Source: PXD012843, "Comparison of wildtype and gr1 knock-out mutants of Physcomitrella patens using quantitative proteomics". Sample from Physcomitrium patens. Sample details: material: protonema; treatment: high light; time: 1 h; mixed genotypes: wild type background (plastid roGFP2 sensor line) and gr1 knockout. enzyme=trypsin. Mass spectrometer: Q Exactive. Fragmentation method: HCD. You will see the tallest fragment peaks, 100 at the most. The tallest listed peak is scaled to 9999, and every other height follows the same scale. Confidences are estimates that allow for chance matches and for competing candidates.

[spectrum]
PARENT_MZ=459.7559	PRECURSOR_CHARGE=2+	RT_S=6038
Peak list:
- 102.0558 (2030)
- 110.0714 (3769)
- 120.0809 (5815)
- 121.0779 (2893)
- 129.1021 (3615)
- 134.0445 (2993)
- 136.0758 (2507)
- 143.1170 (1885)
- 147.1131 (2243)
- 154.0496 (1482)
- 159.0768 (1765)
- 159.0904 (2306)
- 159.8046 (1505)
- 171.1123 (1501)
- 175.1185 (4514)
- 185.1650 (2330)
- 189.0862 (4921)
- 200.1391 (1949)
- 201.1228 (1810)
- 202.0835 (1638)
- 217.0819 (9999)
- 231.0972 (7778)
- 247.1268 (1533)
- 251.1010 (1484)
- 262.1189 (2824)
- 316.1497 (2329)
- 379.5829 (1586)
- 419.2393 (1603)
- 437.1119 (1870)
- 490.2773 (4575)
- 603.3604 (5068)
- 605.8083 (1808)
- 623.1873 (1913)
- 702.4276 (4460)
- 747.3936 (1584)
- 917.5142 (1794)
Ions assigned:
175.1185,y(1) +R
419.2393,y(3) +PF
490.2773,y(4) +A
603.3604,y(5) +I
702.4276,y(6) +V
217.0819,b(2) +SE
316.1497,b(3) +V
189.0862,a(2)
102.0558,immonium E
120.0809,immonium F
Suggested sequence: SEVIAPFR
Est. probability: 0.99
Modifications: none
Monoisotopic mass: 917.4971 Da
Precursor error: +0.2 ppm
Bonds covered: 5 of 7
From protein: Protein LOW PSII ACCUMULATION 1, chloroplastic (LOC112290032, A0A2K1JPK1)
Residues: 106-113
Observed mass: 917.497 Da
Order not fixed by the main ion series: S1-E2, P6-F7